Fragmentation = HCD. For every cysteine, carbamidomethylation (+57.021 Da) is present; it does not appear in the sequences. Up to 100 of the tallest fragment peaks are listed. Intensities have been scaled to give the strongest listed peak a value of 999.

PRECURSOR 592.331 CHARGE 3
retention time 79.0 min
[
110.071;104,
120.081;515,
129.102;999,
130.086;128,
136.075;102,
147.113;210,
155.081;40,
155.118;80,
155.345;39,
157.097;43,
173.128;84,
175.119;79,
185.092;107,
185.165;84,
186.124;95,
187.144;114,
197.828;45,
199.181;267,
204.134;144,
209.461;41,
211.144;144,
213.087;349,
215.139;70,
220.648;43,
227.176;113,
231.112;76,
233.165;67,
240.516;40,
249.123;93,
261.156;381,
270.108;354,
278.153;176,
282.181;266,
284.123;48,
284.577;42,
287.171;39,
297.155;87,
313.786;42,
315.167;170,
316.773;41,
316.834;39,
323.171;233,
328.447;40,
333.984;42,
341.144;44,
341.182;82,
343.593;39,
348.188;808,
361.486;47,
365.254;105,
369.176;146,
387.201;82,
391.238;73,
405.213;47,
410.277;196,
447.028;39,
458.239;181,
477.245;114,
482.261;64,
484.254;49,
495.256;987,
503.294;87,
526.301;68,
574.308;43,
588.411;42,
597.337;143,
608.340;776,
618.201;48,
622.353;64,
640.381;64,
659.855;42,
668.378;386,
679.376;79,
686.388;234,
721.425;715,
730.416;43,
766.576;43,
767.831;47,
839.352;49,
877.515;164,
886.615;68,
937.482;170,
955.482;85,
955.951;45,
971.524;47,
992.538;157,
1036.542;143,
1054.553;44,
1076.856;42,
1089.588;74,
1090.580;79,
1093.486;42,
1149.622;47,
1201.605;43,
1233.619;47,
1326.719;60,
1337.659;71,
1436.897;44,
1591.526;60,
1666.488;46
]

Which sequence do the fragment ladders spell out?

The precursor appears at m/z 592.331 with charge 3+; its neutral mass is 1773.971 Da.

y series, C-terminal residue first, counted from water plus a proton (19.018):
y1 147.113: +128.095 = K
y2 204.134: +57.021 = G
y3 261.156: +57.022 = G
y4 348.188: +87.032 = S
y5 495.256: +147.068 = F
y6 608.340: +113.084 = L/I
y7 721.425: +113.085 = L/I
y? 877.515: +156.090 = a mass that would fit R, or G + V
y? 992.538: +115.023 = D
y? 1089.588: +97.050 = P
From: last y ion; to: whole peptide (MH+); difference: 685.39 = a gap, left open

b series, N-terminal end first, starting from the mass of a proton (1.007):
b? 405.213: +404.206 = a gap, left open
b? 686.388: +281.175 = a gap, left open
b? 955.482: +269.094 = a gap, left open
b? 1054.553: +99.071 = V

Between the cleavages of b 955.482 and y 877.515, by the precursor mass: 57.01 = G

Reading, N- to C-terminus: <gap 404.206><gap 281.175>PDGVLLFSGGK (unresolved stretches are given as masses). Any L could be I.

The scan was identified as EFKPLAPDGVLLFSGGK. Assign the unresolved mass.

404.206 Da is EFK, whose residues add up to 404.206.
281.175 Da is PLA, whose residues add up to 281.174.
Total: 1773.967 Da calculated, 1773.971 Da from the precursor.

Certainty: 0.99
Peak labels: 120.081 imm(F); 129.102 y1-H2O; 130.086 y1-NH3; 147.113 y1; 157.097 GV internal; 185.092 PD-CO internal; 186.124 y2-H2O; 199.181 LL-CO internal; 204.134 y2; 211.144 PL internal; 213.087 PD internal; 227.176 LL internal; 249.123 a2; 261.156 y3; 270.108 PDG internal; 282.181 PLA internal; 284.123 APD internal; 341.144 APDG internal; 348.188 y4; 369.176 PDGV internal; 387.201 b3-H2O; 405.213 b3; 410.277 KPLA internal; 477.245 y5-H2O; 482.261 PDGVL internal; 484.254 b4-H2O; 495.256 y5; 597.337 b5-H2O; 608.340 y6; 668.378 b6-H2O; 686.388 b6; 721.425 y7; 877.515 y9; 937.482 b9-H2O; 955.482 b9; 992.538 y10; 1036.542 b10-H2O; 1054.553 b10; 1089.588 y11; 1149.622 b11-H2O